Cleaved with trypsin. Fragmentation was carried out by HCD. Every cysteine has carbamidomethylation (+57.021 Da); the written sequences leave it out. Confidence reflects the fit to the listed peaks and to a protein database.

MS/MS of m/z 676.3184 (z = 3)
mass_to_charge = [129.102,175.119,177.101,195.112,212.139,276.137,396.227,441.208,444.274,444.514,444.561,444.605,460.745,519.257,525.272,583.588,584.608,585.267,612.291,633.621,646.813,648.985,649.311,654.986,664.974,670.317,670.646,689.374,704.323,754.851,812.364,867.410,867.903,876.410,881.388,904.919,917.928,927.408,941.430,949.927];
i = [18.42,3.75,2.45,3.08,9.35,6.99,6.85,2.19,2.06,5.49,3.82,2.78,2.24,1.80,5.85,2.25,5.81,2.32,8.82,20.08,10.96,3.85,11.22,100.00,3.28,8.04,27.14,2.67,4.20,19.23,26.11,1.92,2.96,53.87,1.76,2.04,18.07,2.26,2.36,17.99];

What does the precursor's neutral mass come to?
2025.933 Da, obtained as 3 × (m/z − 1.00728).

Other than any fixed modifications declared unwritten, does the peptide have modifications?
Yes, it has oxidation on M2.

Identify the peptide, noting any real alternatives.
KM[Oxidation]KDTDNEEEIREAFR
ID confidence: very high, 99%

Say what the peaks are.
parent-CH4SO+++ = 654.986 | y14++ = 876.410 | parent-NH3+++ = 670.646 | y13++ = 812.364 | y15+++ = 633.621 | y12++ = 754.851 | y15-CH4SO++ = 917.928 | y15++ = 949.927 | y10++ = 646.813 | b2-CH4SO = 212.139 | parent-H2O+++ = 670.317 | b2 = 276.137 | y6++ = 396.227 | y8++ = 525.272 | y14+++ = 584.608 | y11++ = 704.323 | y1 = 175.119 | y14-NH3++ = 867.903 | y7++ = 460.745 | y14-H2O++ = 867.410 | b4 = 519.257